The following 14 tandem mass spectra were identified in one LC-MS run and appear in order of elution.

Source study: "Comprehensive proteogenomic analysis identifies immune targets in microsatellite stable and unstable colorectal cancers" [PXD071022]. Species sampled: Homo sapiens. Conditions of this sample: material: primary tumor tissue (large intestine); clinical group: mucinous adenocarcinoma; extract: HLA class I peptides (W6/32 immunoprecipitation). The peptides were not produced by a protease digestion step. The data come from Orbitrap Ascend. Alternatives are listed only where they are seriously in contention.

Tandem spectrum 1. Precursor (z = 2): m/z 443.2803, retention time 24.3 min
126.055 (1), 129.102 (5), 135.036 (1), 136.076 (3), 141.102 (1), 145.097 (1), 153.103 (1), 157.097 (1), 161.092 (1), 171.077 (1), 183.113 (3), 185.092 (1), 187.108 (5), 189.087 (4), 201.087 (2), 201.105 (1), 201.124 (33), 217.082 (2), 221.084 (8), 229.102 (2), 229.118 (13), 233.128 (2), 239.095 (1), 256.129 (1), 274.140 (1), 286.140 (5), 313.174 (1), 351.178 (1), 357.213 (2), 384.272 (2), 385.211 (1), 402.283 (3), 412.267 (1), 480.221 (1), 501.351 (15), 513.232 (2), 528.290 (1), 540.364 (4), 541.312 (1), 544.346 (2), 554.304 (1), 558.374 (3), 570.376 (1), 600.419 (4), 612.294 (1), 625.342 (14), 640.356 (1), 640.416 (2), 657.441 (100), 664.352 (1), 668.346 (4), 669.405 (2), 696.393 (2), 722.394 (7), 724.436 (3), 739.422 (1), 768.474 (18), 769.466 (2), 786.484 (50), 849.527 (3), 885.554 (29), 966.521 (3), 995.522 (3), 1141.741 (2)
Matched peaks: y3 at 402.283 | y4 at 501.351 | y5 at 600.419 | y6 at 657.441 | y7 at 786.484 | b2 at 229.118 | b3 at 286.140 | b4 at 385.211 | b7 at 768.474 | y3-H2O at 384.272 | y6-NH3 at 640.416 | a2 at 201.124 | a4 at 357.213 | prec at 885.554 | internal GV-CO at 129.102 | internal GV at 157.097 | internal GVVR at 412.267
Plausible peptides:
1) VEGVVRKV (confidence 99%)
PTMs: none

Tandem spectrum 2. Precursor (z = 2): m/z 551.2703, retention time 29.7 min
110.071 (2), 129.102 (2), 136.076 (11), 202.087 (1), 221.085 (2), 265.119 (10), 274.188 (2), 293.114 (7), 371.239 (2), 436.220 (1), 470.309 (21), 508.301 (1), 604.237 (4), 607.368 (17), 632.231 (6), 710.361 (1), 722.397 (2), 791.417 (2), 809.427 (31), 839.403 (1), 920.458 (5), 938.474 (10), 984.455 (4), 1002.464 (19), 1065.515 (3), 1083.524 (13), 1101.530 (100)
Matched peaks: y2 at 274.188 | y4 at 470.309 | y5 at 607.368 | y6 at 722.397 | y7 at 809.427 | y8 at 938.474 | b2 at 293.114 | b5 at 632.231 | b8 at 984.455 | y7-H2O at 791.417 | y8-H2O at 920.458 | a2 at 265.119 | a5 at 604.237 | prec at 1101.530 | imm. H at 110.071 | imm. Y at 136.076
Plausible peptides:
1) YESDHPVRV (confidence 99%)
PTMs: none

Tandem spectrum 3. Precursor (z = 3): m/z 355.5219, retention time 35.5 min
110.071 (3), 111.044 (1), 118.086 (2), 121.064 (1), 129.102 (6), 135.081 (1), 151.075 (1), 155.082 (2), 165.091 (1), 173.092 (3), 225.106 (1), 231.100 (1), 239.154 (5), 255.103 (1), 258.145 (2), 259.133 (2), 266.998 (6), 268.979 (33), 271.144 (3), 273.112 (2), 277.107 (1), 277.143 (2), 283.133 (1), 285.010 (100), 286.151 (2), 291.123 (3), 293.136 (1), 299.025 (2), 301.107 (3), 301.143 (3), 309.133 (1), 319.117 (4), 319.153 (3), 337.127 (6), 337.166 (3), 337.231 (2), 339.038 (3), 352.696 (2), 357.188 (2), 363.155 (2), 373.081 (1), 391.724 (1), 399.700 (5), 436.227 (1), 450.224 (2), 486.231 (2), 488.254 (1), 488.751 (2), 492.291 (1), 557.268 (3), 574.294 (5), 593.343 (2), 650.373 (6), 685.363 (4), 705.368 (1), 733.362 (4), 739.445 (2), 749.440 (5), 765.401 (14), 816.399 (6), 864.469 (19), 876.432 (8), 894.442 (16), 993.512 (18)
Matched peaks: y1 at 118.086 | y4 at 492.291 | y5 at 593.343 | y6 at 749.440 | y7 at 864.469 | y8 at 993.512 | y8-H2O++ at 488.254 | y8-NH3++ at 488.751 | a2 at 173.092
Plausible peptides:
1) AEDRTFARV (confidence 90%)
PTMs: none
Probably mixed in: REAEAKMMV (3+, m/z 355.51): b2 at 286.151 | b3 at 357.188 | b4 at 486.231 | b5 at 557.268 | b6 at 685.363 | b7 at 816.399

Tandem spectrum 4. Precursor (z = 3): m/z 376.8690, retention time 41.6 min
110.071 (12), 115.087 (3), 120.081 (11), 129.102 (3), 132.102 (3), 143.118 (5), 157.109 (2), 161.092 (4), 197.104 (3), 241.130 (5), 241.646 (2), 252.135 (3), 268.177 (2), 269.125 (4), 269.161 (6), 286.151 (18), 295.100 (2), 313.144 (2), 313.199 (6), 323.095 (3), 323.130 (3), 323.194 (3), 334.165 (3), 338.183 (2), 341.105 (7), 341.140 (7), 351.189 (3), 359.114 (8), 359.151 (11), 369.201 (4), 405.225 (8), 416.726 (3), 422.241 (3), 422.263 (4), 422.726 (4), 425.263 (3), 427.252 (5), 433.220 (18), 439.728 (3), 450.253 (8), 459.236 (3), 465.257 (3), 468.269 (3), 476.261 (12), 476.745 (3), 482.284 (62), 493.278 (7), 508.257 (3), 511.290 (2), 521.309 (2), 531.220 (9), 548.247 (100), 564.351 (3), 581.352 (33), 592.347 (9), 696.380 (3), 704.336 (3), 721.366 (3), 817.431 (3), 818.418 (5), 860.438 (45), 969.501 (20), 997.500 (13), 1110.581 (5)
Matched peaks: y1 at 132.102 | y2 at 269.161 | y3 at 425.263 | y4 at 482.284 | y4++ at 241.646 | y5 at 581.352 | y6 at 696.380 | b2 at 286.151 | b3 at 433.220 | b4 at 548.247 | b6 at 704.336 | b7 at 860.438 | b8 at 997.500 | y4-NH3 at 465.257 | b2-NH3 at 269.125 | b4-NH3 at 531.220 | a3 at 405.225 | a8 at 969.501 | internal VGR at 313.199 | internal GRH at 351.189 | imm. H at 110.071 | imm. F at 120.081
Plausible peptides:
1) REFDVGRHI (confidence 99%)
PTMs: none

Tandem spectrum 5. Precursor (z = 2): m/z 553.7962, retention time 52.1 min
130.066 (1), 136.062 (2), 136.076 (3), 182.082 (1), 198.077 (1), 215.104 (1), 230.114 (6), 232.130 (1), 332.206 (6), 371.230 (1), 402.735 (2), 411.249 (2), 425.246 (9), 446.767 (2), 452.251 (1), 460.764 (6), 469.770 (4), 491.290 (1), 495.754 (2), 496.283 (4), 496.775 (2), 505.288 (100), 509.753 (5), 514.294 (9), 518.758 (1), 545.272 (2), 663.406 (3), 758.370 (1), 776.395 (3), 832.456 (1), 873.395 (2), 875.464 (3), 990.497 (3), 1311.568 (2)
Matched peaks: y2 at 232.130 | b3 at 371.230 | b6 at 776.395 | b7 at 875.464 | y2-NH3 at 215.104 | b6-H2O at 758.370 | prec-NH3++ at 545.272 | imm. Y at 136.076
Plausible peptides:
1) KEIYNQVNV (confidence 90%)
PTMs: none

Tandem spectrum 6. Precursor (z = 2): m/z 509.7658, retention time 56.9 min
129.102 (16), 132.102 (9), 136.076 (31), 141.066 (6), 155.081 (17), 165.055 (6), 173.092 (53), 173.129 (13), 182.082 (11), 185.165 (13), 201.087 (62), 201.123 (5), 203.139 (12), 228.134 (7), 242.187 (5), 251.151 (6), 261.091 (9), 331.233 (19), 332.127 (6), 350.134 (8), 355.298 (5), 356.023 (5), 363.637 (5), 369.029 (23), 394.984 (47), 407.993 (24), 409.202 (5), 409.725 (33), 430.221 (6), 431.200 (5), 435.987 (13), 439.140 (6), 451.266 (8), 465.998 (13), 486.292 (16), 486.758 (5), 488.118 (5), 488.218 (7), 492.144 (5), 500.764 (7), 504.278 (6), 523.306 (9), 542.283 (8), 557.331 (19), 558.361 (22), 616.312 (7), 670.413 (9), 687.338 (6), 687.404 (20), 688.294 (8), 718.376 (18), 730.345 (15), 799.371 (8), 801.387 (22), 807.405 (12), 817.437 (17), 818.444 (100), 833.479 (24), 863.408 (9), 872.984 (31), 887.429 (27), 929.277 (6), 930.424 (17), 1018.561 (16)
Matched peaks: y1 at 132.102 | y2 at 203.139 | y3 at 331.233 | y5 at 558.361 | y6 at 687.404 | y7 at 818.444 | y7++ at 409.725 | b2 at 201.087 | b3 at 332.127 | b6 at 688.294 | b8 at 887.429 | b7-NH3 at 799.371 | a2 at 173.092 | prec-H2O++ at 500.764 | internal MENI at 488.218
Plausible peptides:
1) AEMENIKAI (confidence 99%)
PTMs: none
Probably mixed in: GEYIAPEKI (2+, m/z 510.28): b3 at 350.134 | y4 at 486.292 | y5 at 557.331 | y6 at 670.413 | y7 at 833.479

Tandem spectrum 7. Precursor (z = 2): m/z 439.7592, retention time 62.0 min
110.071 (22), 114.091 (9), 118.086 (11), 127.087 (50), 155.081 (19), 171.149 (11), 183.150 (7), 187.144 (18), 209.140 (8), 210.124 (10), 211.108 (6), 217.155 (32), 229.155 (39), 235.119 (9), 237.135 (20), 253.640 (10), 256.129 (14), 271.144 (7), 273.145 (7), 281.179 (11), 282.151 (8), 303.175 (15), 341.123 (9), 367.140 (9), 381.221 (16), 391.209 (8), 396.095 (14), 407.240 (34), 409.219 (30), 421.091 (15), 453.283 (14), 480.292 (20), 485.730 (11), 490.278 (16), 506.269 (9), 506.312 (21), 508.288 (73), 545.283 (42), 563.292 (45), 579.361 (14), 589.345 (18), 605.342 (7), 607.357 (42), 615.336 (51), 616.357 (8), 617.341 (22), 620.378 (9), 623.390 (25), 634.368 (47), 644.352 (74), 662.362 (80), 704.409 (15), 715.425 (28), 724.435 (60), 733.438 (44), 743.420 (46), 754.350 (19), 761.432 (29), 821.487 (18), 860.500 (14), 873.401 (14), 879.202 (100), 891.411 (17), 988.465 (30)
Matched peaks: y1 at 118.086 | y2 at 217.155 | y4 at 453.283 | y6 at 623.390 | y7 at 724.435 | y8 at 821.487 | b2 at 155.081 | b3 at 256.129 | b6 at 563.292 | b6++ at 282.151 | b7 at 662.362 | b8 at 761.432 | b8++ at 381.221 | b6-H2O at 545.283 | b6-H2O++ at 273.145 | b7-H2O at 644.352 | b8-H2O at 743.420 | a2 at 127.087 | a7 at 634.368 | a8 at 733.438 | internal GIHV at 407.240 | internal TGIH at 409.219 | internal PTGIH at 506.269 | internal PTGIHV at 605.342 | imm. H at 110.071
Plausible peptides:
1) GPTGIHVVV (confidence 99%)
PTMs: none

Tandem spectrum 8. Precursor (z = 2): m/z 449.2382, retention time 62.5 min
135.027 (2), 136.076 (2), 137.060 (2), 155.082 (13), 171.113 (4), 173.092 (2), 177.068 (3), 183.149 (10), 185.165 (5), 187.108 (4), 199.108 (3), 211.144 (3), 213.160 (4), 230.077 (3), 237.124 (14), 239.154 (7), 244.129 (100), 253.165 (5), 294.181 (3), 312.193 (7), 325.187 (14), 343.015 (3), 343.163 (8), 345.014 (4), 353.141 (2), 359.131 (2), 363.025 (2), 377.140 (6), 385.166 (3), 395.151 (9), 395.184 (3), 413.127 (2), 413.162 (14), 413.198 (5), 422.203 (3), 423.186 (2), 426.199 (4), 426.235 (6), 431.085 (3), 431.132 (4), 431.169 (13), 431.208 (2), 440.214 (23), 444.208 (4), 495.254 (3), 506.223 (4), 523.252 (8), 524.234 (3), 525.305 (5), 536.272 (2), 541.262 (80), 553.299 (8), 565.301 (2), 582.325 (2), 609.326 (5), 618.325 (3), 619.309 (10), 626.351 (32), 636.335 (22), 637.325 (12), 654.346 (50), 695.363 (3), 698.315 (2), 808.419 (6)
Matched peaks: y3 at 244.129 | b2 at 199.108 | b3 at 312.193 | b4 at 426.235 | b5 at 541.262 | b6 at 654.346 | b8 at 808.419 | b3-H2O at 294.181 | b5-H2O at 523.252 | b5-NH3 at 524.234 | b6-H2O at 636.335 | b6-NH3 at 637.325 | a2 at 171.113 | a6 at 626.351 | internal PG at 155.082 | internal PI-CO at 183.149 | internal PI at 211.144 | internal ND at 230.077 | internal PIN at 325.187 | internal IND at 343.163 | internal PIND at 440.214 | internal PINDL at 553.299
Plausible peptides:
1) TPINDLPGA (confidence 99%)
PTMs: none

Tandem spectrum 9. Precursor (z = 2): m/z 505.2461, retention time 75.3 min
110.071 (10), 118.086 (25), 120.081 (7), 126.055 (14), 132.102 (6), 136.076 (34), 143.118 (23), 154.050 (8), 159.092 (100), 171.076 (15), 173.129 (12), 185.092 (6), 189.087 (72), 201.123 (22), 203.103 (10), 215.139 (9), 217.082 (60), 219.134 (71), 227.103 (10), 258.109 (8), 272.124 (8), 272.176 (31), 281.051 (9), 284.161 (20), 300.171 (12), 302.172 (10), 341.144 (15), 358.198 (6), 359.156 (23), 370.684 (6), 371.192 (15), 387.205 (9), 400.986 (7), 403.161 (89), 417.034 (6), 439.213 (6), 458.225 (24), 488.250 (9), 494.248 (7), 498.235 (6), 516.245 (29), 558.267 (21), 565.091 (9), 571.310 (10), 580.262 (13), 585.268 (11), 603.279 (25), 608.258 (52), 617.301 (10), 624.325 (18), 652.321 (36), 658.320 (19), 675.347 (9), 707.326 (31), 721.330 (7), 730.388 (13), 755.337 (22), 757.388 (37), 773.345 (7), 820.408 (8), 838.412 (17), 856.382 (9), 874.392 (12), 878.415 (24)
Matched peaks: y1 at 118.086 | y2 at 219.134 | y5 at 494.248 | b2 at 217.082 | b3 at 403.161 | b4 at 516.245 | b5 at 603.279 | y2-H2O at 201.123 | y3-H2O at 302.172 | b4-H2O at 498.235 | b5-H2O at 585.268 | b7-H2O at 773.345 | b8-H2O at 874.392 | a2 at 189.087 | a4 at 488.250 | internal TT-H2O at 185.092 | internal TT at 203.103 | internal WI-CO at 272.176 | internal WI at 300.171 | internal WIS at 387.205 | imm. W at 159.092
Plausible peptides:
1) SEWISSTTV (confidence 99%)
PTMs: none

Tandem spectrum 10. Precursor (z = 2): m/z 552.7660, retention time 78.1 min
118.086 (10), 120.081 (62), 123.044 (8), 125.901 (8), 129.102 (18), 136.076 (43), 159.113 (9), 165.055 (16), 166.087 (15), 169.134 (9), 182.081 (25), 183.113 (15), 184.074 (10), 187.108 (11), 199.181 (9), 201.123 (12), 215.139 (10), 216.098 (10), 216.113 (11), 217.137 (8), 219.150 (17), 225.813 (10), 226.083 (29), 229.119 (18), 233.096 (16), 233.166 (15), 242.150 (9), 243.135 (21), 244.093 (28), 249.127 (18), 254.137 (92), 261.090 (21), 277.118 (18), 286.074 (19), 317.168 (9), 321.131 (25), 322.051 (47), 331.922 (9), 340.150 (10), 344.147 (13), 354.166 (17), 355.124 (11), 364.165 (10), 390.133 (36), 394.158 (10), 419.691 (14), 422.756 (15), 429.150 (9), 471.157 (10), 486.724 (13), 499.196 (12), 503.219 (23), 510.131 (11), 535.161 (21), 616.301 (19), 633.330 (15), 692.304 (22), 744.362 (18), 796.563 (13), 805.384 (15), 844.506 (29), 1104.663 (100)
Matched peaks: y1 at 118.086 | b2 at 261.090 | b3 at 390.133 | b4 at 503.219 | b5 at 616.301 | b6 at 744.362 | y2-H2O at 229.119 | y3-NH3 at 344.147 | a2 at 233.096
Plausible peptides:
1) MEELLQNEV (confidence 90%)
PTMs: none

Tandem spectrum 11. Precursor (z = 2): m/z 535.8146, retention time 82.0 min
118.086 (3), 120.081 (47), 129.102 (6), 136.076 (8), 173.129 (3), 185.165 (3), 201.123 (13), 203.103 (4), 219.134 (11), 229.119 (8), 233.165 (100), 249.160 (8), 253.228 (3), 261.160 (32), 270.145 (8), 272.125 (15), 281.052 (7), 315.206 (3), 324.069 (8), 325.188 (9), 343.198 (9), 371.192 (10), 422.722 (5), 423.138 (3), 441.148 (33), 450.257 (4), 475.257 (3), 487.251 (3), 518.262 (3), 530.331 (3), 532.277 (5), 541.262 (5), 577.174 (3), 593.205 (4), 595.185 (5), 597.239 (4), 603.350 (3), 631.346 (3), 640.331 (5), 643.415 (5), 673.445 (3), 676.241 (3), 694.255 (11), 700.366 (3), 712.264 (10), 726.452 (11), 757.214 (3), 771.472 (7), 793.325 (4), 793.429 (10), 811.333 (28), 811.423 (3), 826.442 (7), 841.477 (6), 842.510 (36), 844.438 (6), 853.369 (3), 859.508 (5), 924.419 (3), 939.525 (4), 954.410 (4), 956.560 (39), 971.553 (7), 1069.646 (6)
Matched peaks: y4 at 530.331 | y5 at 643.415 | y6 at 771.472 | y7 at 842.510 | y8 at 971.553 | b2 at 229.119 | b7 at 826.442 | b8 at 939.525 | a2 at 201.123
Plausible peptides:
1) VEAQLRELI (confidence 90%)
PTMs: none

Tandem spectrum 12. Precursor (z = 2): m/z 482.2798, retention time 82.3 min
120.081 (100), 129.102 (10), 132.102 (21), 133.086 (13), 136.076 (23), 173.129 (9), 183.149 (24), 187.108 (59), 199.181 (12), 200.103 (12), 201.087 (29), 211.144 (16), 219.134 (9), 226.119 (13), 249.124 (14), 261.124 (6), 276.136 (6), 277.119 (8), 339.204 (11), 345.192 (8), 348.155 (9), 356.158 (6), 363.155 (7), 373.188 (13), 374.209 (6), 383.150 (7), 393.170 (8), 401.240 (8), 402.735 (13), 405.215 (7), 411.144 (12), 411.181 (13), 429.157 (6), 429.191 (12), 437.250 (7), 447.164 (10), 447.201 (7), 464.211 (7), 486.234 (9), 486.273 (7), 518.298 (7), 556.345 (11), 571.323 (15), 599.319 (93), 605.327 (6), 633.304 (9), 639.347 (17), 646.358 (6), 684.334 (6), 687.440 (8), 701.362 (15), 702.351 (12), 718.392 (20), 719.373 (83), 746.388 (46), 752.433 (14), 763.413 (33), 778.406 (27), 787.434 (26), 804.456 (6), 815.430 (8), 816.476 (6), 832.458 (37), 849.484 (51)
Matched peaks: y1 at 132.102 | y6 at 687.440 | y7 at 816.476 | b2 at 277.119 | b3 at 405.215 | b4 at 518.298 | b5 at 605.327 | b6 at 719.373 | b7 at 832.458 | b6-H2O at 701.362 | b6-NH3 at 702.351 | b7-NH3 at 815.430 | a2 at 249.124 | imm. F at 120.081
Plausible peptides:
1) FEKISNII (confidence 99%)
PTMs: none

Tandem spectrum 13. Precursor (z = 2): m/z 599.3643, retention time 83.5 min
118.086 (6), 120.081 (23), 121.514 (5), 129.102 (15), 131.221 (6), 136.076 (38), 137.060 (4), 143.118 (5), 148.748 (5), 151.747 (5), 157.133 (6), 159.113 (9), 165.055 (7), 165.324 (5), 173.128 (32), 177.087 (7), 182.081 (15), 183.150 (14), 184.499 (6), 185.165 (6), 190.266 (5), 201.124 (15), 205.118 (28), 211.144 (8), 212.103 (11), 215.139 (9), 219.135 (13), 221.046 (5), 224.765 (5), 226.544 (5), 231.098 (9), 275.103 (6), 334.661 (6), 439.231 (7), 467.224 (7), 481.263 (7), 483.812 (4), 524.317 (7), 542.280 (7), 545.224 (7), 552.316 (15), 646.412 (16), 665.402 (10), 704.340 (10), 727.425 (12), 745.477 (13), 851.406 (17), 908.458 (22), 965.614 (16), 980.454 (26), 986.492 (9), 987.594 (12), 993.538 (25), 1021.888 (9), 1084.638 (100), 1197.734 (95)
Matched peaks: y1 at 118.086 | y2 at 205.118 | y6 at 646.412 | y7 at 745.477 | y9 at 987.594 | y10 at 1084.638 | b2 at 211.144 | b5 at 552.316 | b6 at 665.402 | a2 at 183.150 | a5 at 524.317 | internal PNQV at 439.231
Plausible peptides:
1) LPNQVLKSISV (confidence 99%)
PTMs: none

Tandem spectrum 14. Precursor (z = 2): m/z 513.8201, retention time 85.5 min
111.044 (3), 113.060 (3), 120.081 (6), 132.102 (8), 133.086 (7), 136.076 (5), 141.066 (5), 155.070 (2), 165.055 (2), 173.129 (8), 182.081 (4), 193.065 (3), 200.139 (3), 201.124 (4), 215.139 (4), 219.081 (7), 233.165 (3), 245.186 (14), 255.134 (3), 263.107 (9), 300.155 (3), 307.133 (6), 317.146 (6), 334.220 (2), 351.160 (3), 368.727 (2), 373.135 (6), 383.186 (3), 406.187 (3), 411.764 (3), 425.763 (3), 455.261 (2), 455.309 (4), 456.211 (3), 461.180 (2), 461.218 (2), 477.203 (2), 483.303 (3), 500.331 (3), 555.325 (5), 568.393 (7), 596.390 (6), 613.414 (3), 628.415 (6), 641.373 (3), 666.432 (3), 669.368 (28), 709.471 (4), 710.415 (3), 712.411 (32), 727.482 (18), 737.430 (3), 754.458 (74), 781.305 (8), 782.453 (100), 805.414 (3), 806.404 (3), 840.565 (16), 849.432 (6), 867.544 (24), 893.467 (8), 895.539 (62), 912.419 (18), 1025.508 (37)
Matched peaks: y1 at 132.102 | y2 at 245.186 | y5 at 628.415 | y6 at 727.482 | y7 at 840.565 | b3 at 300.155 | b5 at 555.325 | b6 at 669.368 | b7 at 782.453 | b8 at 895.539 | a6 at 641.373 | a7 at 754.458 | a8 at 867.544 | internal IVRN at 483.303
Plausible peptides:
1) GEIVRNILI (confidence 99%)
PTMs: none